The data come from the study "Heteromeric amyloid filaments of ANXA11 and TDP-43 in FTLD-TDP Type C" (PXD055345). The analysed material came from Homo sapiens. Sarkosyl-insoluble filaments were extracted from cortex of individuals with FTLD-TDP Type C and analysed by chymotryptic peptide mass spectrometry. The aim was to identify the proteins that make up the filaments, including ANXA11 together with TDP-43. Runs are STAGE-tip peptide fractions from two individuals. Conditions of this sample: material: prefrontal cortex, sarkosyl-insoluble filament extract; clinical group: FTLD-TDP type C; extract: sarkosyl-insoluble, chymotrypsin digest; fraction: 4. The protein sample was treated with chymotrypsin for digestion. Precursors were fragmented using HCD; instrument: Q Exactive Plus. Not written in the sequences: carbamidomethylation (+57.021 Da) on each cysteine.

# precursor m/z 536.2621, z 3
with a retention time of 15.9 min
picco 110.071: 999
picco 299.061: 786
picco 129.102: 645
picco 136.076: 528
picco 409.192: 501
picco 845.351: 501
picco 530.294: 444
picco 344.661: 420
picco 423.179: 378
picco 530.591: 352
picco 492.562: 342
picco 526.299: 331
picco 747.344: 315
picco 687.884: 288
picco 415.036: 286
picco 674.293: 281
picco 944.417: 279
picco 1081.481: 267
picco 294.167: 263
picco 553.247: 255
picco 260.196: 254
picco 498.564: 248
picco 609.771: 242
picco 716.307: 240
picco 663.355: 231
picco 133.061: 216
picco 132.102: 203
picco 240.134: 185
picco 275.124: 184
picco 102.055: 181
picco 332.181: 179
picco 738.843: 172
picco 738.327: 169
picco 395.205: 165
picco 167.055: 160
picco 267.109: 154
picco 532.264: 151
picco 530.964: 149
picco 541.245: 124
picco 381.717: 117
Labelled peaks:
immonium E	102.055
immonium H	110.071
y1+	132.102
immonium Y	136.076
y2+	260.196
internal HQ(deam)	267.109
internal HH	275.124
b2+	294.167
y5++	332.181
y6++	381.717
internal HQ(deam)K	395.205
b3+	409.192
b7++	423.179
y4+	526.299
parent-NH3+++	530.591
internal HHQ(deam)K	532.264
b9++	541.245
b5+	553.247
b10++	609.771
y5+	663.355
b11++	674.293
b6+	716.307
b7+	845.351
b8+	944.417
b9+	1081.481
First choice: RHDSGYEVHHQ(deam)KL
Estimated confidence: very high
Modifications: deamidation on Q11
Molecular formula: C69H103N23O22
Explained intensity: 60%
Bond coverage: 10 of 12
Protein's organism: Homo sapiens
Order not shown by the fragments: R1-H2, S4-G5